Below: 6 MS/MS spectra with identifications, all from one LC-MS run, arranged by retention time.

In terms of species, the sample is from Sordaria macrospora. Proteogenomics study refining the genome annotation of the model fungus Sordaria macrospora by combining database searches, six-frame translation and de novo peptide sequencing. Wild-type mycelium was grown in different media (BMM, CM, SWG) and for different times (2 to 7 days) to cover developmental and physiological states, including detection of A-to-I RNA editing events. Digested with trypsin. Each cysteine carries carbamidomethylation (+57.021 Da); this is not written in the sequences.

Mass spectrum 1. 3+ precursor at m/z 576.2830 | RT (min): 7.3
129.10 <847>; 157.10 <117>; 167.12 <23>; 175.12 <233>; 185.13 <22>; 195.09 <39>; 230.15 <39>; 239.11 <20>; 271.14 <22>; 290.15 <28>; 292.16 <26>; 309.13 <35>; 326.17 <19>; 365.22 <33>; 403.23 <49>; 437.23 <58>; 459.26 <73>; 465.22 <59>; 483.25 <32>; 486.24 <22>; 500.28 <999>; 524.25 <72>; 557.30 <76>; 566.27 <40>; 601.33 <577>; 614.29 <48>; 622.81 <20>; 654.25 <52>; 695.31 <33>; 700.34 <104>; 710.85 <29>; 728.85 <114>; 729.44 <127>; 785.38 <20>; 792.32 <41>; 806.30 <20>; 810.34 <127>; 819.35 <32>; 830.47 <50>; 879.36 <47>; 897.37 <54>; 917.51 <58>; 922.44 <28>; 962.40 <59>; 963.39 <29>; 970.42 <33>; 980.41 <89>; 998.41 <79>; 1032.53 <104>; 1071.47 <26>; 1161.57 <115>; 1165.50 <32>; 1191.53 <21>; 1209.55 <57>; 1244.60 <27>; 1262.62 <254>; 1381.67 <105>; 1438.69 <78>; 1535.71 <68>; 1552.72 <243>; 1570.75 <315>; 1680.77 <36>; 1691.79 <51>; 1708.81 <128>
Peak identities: y4 = 500.28; a2 = 129.10; y5 = 601.33; y14 = 1570.75; y11 = 1262.62; b15 = 1552.72; y1 = 175.12; b8 = 810.34; b2 = 157.10; y10 = 1161.57; y13++ = 728.85; y12-H2O = 1381.67; y9 = 1032.53; y12++ = 700.34; b10-H2O = 980.41; b10 = 998.41; y13-H2O = 1438.69; y8++ = 459.26; y14+++ = 524.25; b15-NH3 = 1535.71; b5 = 465.22; y8 = 917.51; a5 = 437.23; b12-H2O = 1209.55; b9 = 897.37; y7 = 830.47; y3 = 403.23; b12++ = 614.29; b9-H2O = 879.36; b8-H2O = 792.32; b6 = 566.27; int TK = 230.15; int GH = 195.09; int NGH = 309.13; a10 = 970.42; y6++ = 365.22; b7 = 695.31; y4-NH3 = 483.25; y2 = 290.15; y11-H2O = 1244.60; y5-H2O++ = 292.16; y13+++ = 486.24; b3 = 271.14; int HT = 239.11; y11-H2O++ = 622.81; int PLD = 326.17
Match: GVNGHTEDSTKTPLDR
ID confidence: 99%

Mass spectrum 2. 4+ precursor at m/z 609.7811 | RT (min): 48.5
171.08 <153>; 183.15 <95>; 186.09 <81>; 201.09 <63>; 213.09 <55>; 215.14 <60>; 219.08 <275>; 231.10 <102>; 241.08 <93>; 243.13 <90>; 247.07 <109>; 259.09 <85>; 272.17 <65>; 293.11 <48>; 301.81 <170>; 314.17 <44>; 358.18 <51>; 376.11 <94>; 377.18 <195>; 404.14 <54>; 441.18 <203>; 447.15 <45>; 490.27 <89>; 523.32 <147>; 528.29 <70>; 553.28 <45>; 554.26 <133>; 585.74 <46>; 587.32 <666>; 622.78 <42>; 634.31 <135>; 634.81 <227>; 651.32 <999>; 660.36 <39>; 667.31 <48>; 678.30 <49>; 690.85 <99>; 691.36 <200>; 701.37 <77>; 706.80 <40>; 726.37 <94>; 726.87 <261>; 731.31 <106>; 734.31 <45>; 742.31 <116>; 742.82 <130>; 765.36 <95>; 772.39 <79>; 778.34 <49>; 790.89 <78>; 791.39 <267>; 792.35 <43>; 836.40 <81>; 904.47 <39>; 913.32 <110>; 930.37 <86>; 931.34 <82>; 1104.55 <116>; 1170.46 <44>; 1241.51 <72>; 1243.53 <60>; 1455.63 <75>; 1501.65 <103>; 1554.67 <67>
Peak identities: y5 = 651.32; y5-CH4SO = 587.32; y3 = 441.18; y3-CH4SO = 377.18; y4 = 554.26; b12-NH3++ = 742.82; b12-H2O++ = 742.31; b7-H2O = 913.32; b12 = 1501.65; a2 = 231.10; y6 = 765.36; b2-H2O = 241.08; y4-CH4SO = 490.27; b2 = 259.09; b7 = 931.34; y7 = 836.40; y6-CH4SO = 701.37; b3-H2O = 404.14; int PIM(ox) = 358.18; b9-H2O++ = 585.74; int LEA = 314.17; b9-H2O = 1170.46; b13-NH3++ = 792.35; b11-H2O++ = 706.80
Match: EEYEDHQKELEAVANPIM(ox)M(ox)K
ID confidence: 90%

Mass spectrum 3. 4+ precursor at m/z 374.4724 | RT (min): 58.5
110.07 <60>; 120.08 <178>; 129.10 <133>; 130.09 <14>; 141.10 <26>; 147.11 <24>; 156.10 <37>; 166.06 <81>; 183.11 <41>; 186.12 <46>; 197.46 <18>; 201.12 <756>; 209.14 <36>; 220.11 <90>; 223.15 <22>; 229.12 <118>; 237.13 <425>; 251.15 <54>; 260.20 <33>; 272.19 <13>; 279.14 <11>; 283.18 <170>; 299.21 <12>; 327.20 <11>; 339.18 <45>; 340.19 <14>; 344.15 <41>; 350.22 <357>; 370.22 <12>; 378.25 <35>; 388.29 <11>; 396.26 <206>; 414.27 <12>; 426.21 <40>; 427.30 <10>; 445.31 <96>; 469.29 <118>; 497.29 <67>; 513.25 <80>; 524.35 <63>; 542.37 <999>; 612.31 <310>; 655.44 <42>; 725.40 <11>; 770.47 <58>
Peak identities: y5 = 542.37; int DI-CO = 201.12; b2 = 237.13; b3 = 350.22; b5 = 612.31; int IPGK = 396.26; imm(F) = 120.08; int PGK = 283.18; y1-H2O = 129.10; a4 = 469.29; int DI = 229.12; y4 = 445.31; int HLFD = 513.25; b4 = 497.29; imm(H) = 110.07; y7 = 770.47; int HL = 251.15; int GK = 186.12; y6 = 655.44; int DID = 344.15; a2 = 209.14; y2 = 260.20; y1 = 147.11; int HL-CO = 223.15; y1-NH3 = 130.09; int GKI = 299.21; y3 = 388.29; b6 = 725.40
Match: VHLFDIDIPGKIK
ID confidence: 99%

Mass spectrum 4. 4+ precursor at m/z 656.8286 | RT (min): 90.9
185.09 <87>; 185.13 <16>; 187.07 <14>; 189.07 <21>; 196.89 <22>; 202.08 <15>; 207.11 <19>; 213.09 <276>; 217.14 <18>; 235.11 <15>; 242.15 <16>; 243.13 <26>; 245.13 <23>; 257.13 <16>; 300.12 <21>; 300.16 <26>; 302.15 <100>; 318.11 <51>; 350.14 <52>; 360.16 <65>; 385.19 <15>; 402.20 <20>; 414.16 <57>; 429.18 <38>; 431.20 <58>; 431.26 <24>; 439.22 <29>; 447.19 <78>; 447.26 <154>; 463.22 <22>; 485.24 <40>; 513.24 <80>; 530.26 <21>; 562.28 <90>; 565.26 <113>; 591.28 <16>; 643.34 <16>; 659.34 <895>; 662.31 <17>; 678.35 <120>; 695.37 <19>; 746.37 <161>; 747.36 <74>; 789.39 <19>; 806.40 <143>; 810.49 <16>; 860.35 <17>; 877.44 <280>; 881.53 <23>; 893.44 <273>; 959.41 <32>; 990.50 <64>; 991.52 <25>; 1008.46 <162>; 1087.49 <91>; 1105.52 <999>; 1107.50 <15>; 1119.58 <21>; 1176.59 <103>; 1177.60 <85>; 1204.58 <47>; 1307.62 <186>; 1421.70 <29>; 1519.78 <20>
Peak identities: y10 = 1105.52; y6 = 659.34; b8 = 877.44; int PD = 213.09; y8 = 893.44; b12 = 1307.62; y9 = 1008.46; y7 = 746.37; y4 = 447.26; b7 = 806.40; b6 = 678.35; b5 = 565.26; b11 = 1176.59; int GMI = 302.15; y10-H2O = 1087.49; y5 = 562.28; int PDFS = 447.19; int PDF = 360.16; int LEGM = 431.20; int PDSN = 414.16; int ADY = 350.14; int EGM = 318.11; y11 = 1204.58; b8++ = 439.22; int LE = 243.13; int LEG = 300.16; int MI = 245.13; int ADYL = 463.22; b10 = 1119.58; int GM = 189.07; int SPD = 300.12; b14 = 1519.78; b4 = 402.20; int FS-CO = 207.11; b7-NH3 = 789.39; int MI-CO = 217.14; int LQ = 242.15; int AL = 185.13; int FS = 235.11; int SN = 202.08; int AD = 187.07
Match: SKADYLQALEGMIVPDFSPDSNVK
ID confidence: 99%

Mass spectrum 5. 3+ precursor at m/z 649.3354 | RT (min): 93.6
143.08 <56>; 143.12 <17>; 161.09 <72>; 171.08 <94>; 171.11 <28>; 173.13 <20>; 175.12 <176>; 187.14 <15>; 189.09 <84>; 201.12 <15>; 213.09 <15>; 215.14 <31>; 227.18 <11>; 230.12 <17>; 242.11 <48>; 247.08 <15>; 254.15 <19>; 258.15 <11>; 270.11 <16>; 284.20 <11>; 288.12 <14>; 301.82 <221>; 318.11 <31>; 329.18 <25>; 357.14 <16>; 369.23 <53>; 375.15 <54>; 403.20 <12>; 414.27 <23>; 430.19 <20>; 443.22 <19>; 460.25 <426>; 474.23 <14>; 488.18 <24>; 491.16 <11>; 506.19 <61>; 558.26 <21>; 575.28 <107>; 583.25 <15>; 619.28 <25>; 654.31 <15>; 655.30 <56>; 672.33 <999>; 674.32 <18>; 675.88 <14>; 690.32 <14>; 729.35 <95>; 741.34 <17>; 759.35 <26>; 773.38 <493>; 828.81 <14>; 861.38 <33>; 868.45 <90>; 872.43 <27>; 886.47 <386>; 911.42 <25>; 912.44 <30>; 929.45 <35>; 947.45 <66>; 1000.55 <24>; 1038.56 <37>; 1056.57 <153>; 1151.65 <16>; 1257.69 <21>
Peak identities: y6 = 672.33; y7 = 773.38; y4 = 460.25; y8 = 886.47; y1 = 175.12; y10 = 1056.57; y5 = 575.28; b2-H2O = 171.08; y8-H2O = 868.45; b2 = 189.09; a2 = 161.09; b10 = 947.45; b5 = 506.19; y6-NH3 = 655.30; b4 = 375.15; b3-H2O = 242.11; y10-H2O = 1038.56; b10-H2O = 929.45; int LT = 215.14; int ADM = 318.11; int LG = 171.11; b6 = 619.28; int ASLG = 329.18; b5-H2O = 488.18; y5-NH3 = 558.26; int SL-CO = 173.13; y4-NH3 = 443.22; int LG-CO = 143.12; y11-H2O = 1151.65; b4-H2O = 357.14; int PDG = 270.11; int PD = 213.09; int LT-CO = 187.14; int SL = 201.12; int DM = 247.08; int TAD = 288.12; b7 = 690.32; int MIAS = 403.20; int IL = 227.18; int LGI = 284.20; int SLG = 258.15
Match: STADMIASLGILTPDGLDR
ID confidence: 99%

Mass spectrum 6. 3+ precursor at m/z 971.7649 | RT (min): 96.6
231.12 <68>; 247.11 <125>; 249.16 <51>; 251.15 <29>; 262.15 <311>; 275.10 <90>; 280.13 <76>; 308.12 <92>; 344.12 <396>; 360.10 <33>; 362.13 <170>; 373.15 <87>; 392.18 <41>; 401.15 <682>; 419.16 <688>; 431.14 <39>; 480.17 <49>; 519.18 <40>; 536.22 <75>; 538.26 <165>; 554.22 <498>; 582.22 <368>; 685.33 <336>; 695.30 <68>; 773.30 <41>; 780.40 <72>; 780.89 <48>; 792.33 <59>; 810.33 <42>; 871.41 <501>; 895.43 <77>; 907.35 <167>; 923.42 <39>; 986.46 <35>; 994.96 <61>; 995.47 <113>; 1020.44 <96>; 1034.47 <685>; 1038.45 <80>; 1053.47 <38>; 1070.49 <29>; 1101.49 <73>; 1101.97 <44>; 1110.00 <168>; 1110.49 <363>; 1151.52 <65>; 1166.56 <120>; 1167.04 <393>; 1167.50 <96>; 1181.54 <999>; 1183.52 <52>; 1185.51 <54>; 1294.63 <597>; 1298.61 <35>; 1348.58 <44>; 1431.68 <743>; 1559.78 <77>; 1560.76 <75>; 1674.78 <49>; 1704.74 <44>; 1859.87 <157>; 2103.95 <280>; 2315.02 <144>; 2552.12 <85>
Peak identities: y8 = 1181.54; y10 = 1431.68; b4 = 419.16; y7 = 1034.47; b4-H2O = 401.15; y9 = 1294.63; y6 = 871.41; a5 = 554.22; b3-H2O = 344.12; b5 = 582.22; y5 = 685.33; y2 = 262.15; y16 = 2103.95; b3 = 362.13; y17++ = 1110.00; b8-H2O = 907.35; y4 = 538.26; y14 = 1859.87; y18-NH3 = 2315.02; a2 = 247.11; int YSG = 308.12; b2 = 275.10; y20 = 2552.12; y11 = 1559.78; y17-NH3++ = 1101.49; y11++ = 780.40; b6 = 695.30; y15++ = 994.96; b7-H2O = 792.33; y12 = 1674.78; b7 = 810.33; int YLD = 392.18; int DDEA = 431.14; y15-NH3++ = 986.46; int DDE = 360.10; int HL = 251.15
Match: (pyro)-QYSGYLDDEANDKHLFYWFFESR
ID confidence: 99%